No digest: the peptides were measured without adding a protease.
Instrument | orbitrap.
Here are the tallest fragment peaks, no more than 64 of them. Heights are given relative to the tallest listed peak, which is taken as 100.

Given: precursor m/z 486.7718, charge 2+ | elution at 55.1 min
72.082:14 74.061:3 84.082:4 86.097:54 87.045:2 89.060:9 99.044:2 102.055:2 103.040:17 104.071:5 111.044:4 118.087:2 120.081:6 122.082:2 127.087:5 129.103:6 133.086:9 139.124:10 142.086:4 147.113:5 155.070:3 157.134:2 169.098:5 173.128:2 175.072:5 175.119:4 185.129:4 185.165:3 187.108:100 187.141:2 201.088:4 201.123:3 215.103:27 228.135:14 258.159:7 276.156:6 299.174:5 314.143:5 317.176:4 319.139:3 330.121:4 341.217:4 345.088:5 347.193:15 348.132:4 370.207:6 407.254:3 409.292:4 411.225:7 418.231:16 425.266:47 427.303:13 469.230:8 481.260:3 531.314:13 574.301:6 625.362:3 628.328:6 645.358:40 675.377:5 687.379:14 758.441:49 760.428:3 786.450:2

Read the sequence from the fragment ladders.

Precursor at m/z 486.7718 and 2+, hence neutral mass 971.529 Da.

y ladder, read from the C-terminal end, beginning with water plus a proton (19.018):
y1 147.113: +128.095 = K
y2 276.156: +129.043 = E
y3 347.193: +71.037 = A
y4 418.231: +71.038 = A
y5 531.314: +113.083 = L/I
y6 645.358: +114.044 = N
y7 758.441: +113.083 = L/I
Interval from the last y ion to the full peptide (MH+): 214.10 = a gap that fits D + V (order open)

Together the steps give (214.10 Da)LNLAAEK, with each open stretch written as its mass. L = Leu or Ile.

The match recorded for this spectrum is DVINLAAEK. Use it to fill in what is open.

214.10: DV, 214.095 by calculation
The peptide's calculated mass is 971.529 Da.

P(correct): 99%
What each peak is: 72.082 is V immonium, 84.082 is K-NH3 immonium, 86.097 is L/I immonium, 102.055 is E immonium, 129.103 is y1-H2O, 147.113 is y1, 157.134 is int LA-CO, 185.129 is int LA, 187.108 is a2, 201.088 is int AE, 215.103 is b2, 228.135 is int IN, 276.156 is y2, 299.174 is int NLA, 341.217 is int INL, 347.193 is y3, 370.207 is int NLAA, 418.231 is y4, 531.314 is y5, 628.328 is y6-NH3, 645.358 is y6, 758.441 is y7